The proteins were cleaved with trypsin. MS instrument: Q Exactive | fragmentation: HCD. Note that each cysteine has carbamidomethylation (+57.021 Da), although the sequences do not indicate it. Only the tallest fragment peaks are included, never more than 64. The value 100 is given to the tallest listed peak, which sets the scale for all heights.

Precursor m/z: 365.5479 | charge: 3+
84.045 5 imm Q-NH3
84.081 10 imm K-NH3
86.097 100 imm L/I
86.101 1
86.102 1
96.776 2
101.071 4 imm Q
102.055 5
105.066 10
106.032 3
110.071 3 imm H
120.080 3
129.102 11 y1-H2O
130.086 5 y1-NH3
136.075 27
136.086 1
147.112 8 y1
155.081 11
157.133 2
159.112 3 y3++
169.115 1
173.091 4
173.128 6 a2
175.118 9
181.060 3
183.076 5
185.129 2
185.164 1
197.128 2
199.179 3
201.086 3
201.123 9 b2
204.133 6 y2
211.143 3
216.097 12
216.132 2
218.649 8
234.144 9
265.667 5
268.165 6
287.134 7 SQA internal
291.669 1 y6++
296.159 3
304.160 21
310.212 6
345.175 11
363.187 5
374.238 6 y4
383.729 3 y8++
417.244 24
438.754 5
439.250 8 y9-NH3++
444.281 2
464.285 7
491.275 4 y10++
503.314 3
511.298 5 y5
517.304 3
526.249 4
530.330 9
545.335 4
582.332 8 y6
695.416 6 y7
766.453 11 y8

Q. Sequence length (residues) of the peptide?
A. Residues: 11.

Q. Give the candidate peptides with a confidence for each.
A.
1. ISQAIAHGIGK (0.99)